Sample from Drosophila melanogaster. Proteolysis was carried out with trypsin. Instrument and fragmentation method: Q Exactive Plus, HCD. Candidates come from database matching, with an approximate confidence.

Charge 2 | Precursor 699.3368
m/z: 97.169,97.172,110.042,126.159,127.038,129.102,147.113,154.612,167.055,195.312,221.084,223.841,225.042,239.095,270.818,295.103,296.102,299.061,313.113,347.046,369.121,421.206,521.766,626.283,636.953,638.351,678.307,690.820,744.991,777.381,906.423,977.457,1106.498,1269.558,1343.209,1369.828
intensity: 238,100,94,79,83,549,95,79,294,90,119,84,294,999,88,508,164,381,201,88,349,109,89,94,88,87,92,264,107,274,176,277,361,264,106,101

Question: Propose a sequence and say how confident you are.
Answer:
  KYEAEGSSVNSAR - 0.99

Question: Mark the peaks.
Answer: 1106.498 (y_11), 977.457 (y_10), 777.381 (y_8), 690.820 (precursor-NH3(2+)), 1269.558 (y_12), 906.423 (y_9), 421.206 (b_3), 626.283 (y_12-H2O(2+)), 678.307 (b_6)

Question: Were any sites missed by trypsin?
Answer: The number of missed sites is 1: after K1.

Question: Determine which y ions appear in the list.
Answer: y8, y9, y10, y11 and y12.

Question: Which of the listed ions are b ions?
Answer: b3 and b6.

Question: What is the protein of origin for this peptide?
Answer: Blanks (blanks, Q9VRL8), residues 157 to 169.